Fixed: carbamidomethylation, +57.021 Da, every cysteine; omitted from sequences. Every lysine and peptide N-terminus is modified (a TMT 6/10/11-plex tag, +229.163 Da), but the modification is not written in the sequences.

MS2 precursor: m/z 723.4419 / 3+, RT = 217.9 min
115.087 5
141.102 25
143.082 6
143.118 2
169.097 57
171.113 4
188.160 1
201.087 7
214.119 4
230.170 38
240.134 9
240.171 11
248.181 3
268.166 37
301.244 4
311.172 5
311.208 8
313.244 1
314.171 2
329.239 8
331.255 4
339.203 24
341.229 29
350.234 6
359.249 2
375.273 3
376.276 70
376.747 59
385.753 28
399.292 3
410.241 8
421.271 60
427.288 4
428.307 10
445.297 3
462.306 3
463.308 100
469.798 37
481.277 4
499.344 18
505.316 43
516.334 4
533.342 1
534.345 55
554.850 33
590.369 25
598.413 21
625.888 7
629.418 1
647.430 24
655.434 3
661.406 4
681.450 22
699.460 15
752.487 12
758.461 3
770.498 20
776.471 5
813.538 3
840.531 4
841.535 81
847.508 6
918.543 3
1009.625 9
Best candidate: VVAVTAAPAVAAAAELASK
Reliability: 0.99
Mods: only the fixed ones | Elemental formula: C92[13C]8H172N22[15N]2O28 | Precursor mass error: +2.6 ppm | Share of listed intensity explained: 66% | Bonds covered: 15 of 18 | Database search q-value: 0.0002 | Residues whose order the peaks leave open: P8-A9, V10-A12
Explained peaks:
115.087 5 internal AA-CO
141.102 25 internal AP-CO
143.082 6 internal AA
143.118 2 internal VA-CO
169.097 57 internal AP
171.113 4 internal VA
188.160 1 n/a
201.087 7 internal AE
214.119 4 internal AAA
230.170 38 intact tag
240.134 9 internal AAP
240.171 11 n/a
248.181 3 n/a
268.166 37 internal PAV
301.244 4 a1
311.172 5 internal AAPA
311.208 8 n/a
313.244 1 n/a
314.171 2 internal AEL
329.239 8 b1
331.255 4 n/a
339.203 24 internal APAV
341.229 29 n/a
350.234 6 n/a
359.249 2 y1-NH3
375.273 3 n/a
376.276 70 y1
376.747 59 n/a
385.753 28 n/a
399.292 3 n/a
410.241 8 internal PAVAA
421.271 60 n/a
427.288 4 n/a
428.307 10 b2
445.297 3 y2-H2O
462.306 3 n/a
463.308 100 y2
469.798 37 n/a
481.277 4 internal PAVAAA
499.344 18 b3
505.316 43 n/a
516.334 4 y3-H2O
533.342 1 n/a
534.345 55 y3
554.850 33 n/a
590.369 25 n/a
598.413 21 b4
625.888 7 n/a
629.418 1 y4-H2O
647.430 24 y4
655.434 3 n/a
661.406 4 n/a
681.450 22 b5-H2O
699.460 15 b5
752.487 12 b6-H2O
758.461 3 y5-H2O
770.498 20 b6
776.471 5 y5
813.538 3 a7
840.531 4 n/a
841.535 81 b7
847.508 6 y6
918.543 3 y7
1009.625 9 b9

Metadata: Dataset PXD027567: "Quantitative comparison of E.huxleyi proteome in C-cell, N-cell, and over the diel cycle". Organism(s): Emiliania huxleyi. Peptides were produced with trypsin as the protease. Mass spectrometer Q Exactive HF, fragmentation HCD.